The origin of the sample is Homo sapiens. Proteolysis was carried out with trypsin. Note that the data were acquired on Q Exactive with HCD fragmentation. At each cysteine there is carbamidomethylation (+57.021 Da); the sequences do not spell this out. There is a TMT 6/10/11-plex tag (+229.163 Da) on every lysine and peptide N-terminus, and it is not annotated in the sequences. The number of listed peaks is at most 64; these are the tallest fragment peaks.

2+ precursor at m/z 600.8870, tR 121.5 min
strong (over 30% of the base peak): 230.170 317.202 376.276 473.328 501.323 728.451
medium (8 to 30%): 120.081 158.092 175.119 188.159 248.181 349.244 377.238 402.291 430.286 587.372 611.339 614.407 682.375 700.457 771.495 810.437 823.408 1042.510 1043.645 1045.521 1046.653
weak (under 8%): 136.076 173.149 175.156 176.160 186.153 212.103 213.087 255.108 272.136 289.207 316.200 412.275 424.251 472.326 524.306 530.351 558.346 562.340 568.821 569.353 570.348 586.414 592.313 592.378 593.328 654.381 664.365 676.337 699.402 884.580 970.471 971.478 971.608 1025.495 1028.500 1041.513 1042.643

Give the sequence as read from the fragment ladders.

Precursor at m/z 600.8870 and 2+, hence neutral mass 1199.759 Da.

The y-ion series, read from the C-terminus, with a start of 19.018 (water plus a proton):
y1 376.276: +357.258 = K(+229.16)
y2 473.328: +97.052 = P
y3 587.372: +114.044 = N
y4 700.457: +113.085 = L/I
y5 771.495: +71.038 = A
y6 884.580: +113.085 = L/I
Mass difference, last y ion to MH+: 316.19 = S with the terminal +229.16

b series from the N-terminal end, starting value H+ (1.007):
b1 317.202: +316.195 = S with the terminal +229.16
b2 430.286: +113.084 = L/I
b3 501.323: +71.037 = A
b4 614.407: +113.084 = L/I
b5 728.451: +114.044 = N
Spacing between the final b ion and MH+ minus water: 454.31 = a mass that would fit K(+229.16) + P

We match the spectrum to SLAINPK, calculated mass 1199.764 Da. The mass differences alone cannot distinguish L from I.

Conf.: high
Peak identities: 376.276 -> y1, 473.328 -> y2, 587.372 -> y3, 700.457 -> y4, 771.495 -> y5, 884.580 -> y6, 317.202 -> b1, 430.286 -> b2, 501.323 -> b3, 614.407 -> b4, 728.451 -> b5, 570.348 -> y3-NH3, 412.275 -> b2-H2O, 289.207 -> a1, 402.291 -> a2, 586.414 -> a4, 592.378 -> prec-NH3 2+, 212.103 -> internal-NP, 230.170 -> whole tag